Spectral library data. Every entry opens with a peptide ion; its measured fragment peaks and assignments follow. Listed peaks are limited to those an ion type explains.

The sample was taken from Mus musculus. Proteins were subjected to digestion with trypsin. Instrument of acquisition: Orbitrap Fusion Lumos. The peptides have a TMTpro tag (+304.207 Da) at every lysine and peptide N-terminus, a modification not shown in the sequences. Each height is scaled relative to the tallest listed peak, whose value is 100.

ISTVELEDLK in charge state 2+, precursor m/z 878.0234
305.214 45 intact tag
390.303 44 a1
417.197 6 internal STVE
418.298 100 b1
451.319 78 y1
487.319 4 b2-H2O
505.330 26 b2
564.403 80 y2
578.384 6 a3
588.367 12 b3-H2O
606.376 40 b3
661.418 5 y3-H2O
677.450 8 a4
679.429 40 y3
687.435 13 b4-H2O
705.446 35 b4
790.460 6 y4-H2O
806.493 8 a5
808.472 34 y4
834.488 64 b5
919.577 6 a6
921.556 27 y5
947.571 35 b6
1032.592 7 y6-H2O
1048.614 6 a7
1050.598 32 y6
1076.612 35 b7
1149.662 12 y7
1191.640 83 b8
1250.715 9 y8
1304.722 16 b9
1319.740 5 y9-H2O
1337.745 29 y9
Estimated confidence: almost certain

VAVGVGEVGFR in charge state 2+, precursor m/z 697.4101
120.081 15 immonium F
158.092 14 y1-NH3
175.118 50 y1
177.101 9 internal GF-CO
187.071 10 internal GE
205.096 7 internal GF
286.139 6 internal VGE
305.160 13 y2-NH3
305.213 35 intact tag
343.160 8 internal GVGE
362.181 19 y3-NH3
376.287 41 a1
379.208 14 y3
404.282 81 b1
461.249 17 y4-NH3
475.318 54 b2
478.276 79 y4
546.391 9 a3
574.387 38 b3
631.408 37 b4
664.338 17 y6
730.476 29 b5
763.406 13 y7
787.497 14 b6
803.403 11 y8-NH3
820.428 48 y8
888.544 7 a7
916.538 48 b7
919.496 33 y9
990.534 100 y10
1015.604 12 b8
1072.626 14 b9
Estimated confidence: almost certain